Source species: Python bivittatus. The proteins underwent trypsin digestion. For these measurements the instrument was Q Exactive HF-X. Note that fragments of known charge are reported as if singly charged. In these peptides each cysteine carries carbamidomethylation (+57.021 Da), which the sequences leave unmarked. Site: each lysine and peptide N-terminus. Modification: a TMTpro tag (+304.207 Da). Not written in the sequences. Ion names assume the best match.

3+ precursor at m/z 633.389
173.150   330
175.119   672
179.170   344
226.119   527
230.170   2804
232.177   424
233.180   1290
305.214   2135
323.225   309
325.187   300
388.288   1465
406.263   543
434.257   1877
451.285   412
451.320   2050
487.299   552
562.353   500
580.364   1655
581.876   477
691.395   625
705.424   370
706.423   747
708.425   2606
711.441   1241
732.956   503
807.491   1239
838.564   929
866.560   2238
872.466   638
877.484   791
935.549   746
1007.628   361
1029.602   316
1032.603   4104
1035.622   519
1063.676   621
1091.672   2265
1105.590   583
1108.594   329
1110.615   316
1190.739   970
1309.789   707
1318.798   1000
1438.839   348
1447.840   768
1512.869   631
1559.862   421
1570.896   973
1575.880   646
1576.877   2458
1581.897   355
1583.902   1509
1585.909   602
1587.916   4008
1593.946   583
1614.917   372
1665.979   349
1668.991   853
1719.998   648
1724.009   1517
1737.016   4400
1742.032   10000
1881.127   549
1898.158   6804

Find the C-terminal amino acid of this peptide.
Lysine (K).

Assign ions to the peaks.
305.21	whole tag
325.19	int PQV
406.26	a1
434.26	b1
451.32	y1
562.35	y2-H2O
580.36	y2
691.40	y3-NH3
708.43	y3
732.96	y7²⁺
807.49	y4
838.56	a2
866.56	b2
935.55	y5
1032.60	y6
1063.68	a4
1091.67	b4
1190.74	b5
1318.80	b6
1447.84	b7
1898.16	p

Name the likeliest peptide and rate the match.
EKPQVQEK, 0.99

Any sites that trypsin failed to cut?
Count: 0.

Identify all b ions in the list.
b1, b2, b4, b5, b6 and b7.

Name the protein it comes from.
Zyxin (ZYX, A0A9F2QBF9), residues 329 to 336.